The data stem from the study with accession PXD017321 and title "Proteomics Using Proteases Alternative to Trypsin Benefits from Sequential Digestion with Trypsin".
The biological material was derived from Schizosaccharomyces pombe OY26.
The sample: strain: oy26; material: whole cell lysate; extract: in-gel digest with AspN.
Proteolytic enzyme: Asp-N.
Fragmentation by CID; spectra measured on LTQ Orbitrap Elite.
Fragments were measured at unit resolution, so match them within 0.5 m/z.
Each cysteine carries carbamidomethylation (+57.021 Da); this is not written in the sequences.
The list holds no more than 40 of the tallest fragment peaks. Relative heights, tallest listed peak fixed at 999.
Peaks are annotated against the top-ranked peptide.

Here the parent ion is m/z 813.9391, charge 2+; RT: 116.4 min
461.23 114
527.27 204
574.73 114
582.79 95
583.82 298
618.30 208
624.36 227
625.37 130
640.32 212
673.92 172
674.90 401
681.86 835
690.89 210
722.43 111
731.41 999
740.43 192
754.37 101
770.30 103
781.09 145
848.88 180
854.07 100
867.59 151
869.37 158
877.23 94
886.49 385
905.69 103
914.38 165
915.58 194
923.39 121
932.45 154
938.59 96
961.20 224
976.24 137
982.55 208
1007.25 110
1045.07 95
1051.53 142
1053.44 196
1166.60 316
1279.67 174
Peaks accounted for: y4 (461.23), b7 (770.30), b8 (869.37), b9 (982.55), b10 (1053.44), b10^2 (527.27), b11 (1166.60), b11^2 (583.82), b12 (1279.67), b12^2 (640.32), b13^2 (690.89), b13-H2O^2 (681.86), b14-H2O^2 (731.41), y7-H2O or b14^2 (740.43)
Best match: DPRDGQTVIAILTVE, probability 99%
Mods: none; Theoretical neutral mass: 1625.8625 Da; Backbone bonds with an ion: 7 of 14; Source protein: Sulfate adenylyltransferase (sua1, P78937); Position in protein: 101-115; Precursor neutral mass: 1625.864 Da; Residues whose order the peaks leave open: D1-T7, V14-E15